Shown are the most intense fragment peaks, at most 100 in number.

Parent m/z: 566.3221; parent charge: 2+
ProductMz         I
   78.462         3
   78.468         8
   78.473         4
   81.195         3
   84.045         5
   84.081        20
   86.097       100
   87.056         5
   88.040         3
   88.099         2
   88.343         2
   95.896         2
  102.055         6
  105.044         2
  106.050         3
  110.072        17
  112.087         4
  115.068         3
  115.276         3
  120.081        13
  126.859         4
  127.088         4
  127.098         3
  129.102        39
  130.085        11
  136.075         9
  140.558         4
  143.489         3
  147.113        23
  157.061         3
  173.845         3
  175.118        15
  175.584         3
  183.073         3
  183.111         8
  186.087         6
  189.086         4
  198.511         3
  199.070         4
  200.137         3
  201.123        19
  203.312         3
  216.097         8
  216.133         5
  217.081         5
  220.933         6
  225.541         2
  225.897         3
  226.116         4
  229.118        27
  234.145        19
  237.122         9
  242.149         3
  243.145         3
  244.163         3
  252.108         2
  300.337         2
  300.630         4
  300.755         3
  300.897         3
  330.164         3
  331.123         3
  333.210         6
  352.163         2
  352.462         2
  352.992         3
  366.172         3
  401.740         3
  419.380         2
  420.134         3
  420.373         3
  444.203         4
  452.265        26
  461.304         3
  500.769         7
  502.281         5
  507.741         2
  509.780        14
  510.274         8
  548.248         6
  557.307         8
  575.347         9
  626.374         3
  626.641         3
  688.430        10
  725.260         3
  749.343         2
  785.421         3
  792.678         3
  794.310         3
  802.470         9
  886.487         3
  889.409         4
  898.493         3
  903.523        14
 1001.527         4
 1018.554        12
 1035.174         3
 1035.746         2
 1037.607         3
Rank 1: IDTNLNKVSK
Estimated confidence: confident, 99%
Mods: none
Precursor error: +0.1 ppm
Backbone bonds with an ion: 9 of 9
Source protein: Succinate dehydrogenase [ubiquinone] iron-sulfur subunit, mitochondrial (SDHB, P21912)
Position in protein: 117-126
Residues whose order the peaks leave open: none
Ion assignments: 147.113 is y1 +K, 234.145 is y2 +S, 333.210 is y3 +V, 461.304 is y4 +K, 575.347 is y5 +N, 688.430 is y6 +L, 802.470 is y7 +N, 401.740 is y7^2, 903.523 is y8 +T, 452.265 is y8^2, 1018.554 is y9 +D, 509.780 is y9^2, 229.118 is b2 +ID, 330.164 is b3 +T, 444.203 is b4 +N, 898.493 is b8, 129.102 is y1-H2O, 130.085 is y1-NH3, 216.133 is y2-H2O, 886.487 is y8-NH3, 1001.527 is y9-NH3, 500.769 is y9-H2O^2, 201.123 is a2, 557.307 is parent-H2O^2, 189.086 is int(DT-CO), 199.070 is int(DT-H2O), 216.097 is int(TN), 217.081 is int(DT), 243.145 is int(NK), 331.123 is int(DTN), 84.081 is imm K-NH3, 86.097 is imm L/I, 87.056 is imm N, 88.040 is imm D

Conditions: Sample origin: Homo sapiens. Sample conditions: strain: HEK293; material: cell lysate; extract: GFP-Trap affinity pull-down. Enzymatic digestion was performed using trypsin. Run on Q Exactive HF-X, fragmented with HCD.